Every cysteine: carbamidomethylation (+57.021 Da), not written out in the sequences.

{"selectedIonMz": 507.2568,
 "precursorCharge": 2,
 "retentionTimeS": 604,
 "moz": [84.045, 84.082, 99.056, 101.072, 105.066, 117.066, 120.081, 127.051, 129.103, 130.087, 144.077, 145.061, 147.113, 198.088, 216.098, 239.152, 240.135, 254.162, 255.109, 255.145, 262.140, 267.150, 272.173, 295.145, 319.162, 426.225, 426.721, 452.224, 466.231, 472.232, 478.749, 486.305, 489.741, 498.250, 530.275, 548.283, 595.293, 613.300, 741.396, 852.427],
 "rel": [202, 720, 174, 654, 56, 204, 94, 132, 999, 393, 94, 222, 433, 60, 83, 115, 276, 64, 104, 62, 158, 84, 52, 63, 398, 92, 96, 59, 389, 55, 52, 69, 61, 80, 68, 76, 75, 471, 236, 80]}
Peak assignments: 147.113 = y1 +K; 262.140 = y2 +D; 319.162 = y3 +G; 466.231 = y4 +F; 613.300 = y5 +F; 741.396 = y6 +K; 478.749 = y8++ +SQ; 145.061 = b2 +GS; 548.283 = b5 +QKF; 129.103 = y1-H2O; 130.087 = y1-NH3; 595.293 = y5-H2O; 852.427 = y7-NH3; 426.225 = y7-H2O++; 426.721 = y7-NH3++; 127.051 = b2-H2O; 255.109 = b3-H2O; 530.275 = b5-H2O; 117.066 = a2; 498.250 = precursor-H2O++; 198.088 = SQ-H2O internal; 216.098 = SQ internal; 267.150 = FF-CO internal; 295.145 = FF internal; 84.045 = Q-NH3 immonium; 84.082 = K-NH3 immonium; 101.072 = Q immonium; 120.081 = F immonium
ID: GSQKFFGDK
Certainty: 99%
Alternatives: none
Modifications: none
Theoretical neutral mass: 1012.4978 Da
Error: +1.2 ppm
Share of listed intensity explained: 86%
Measured neutral mass: 1012.499 Da
Cleavage: one end was not made by the enzyme
Residues the ladder does not order: none

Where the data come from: The enzyme used for digestion was trypsin. Which instrument and fragmentation? Q Exactive HF and HCD.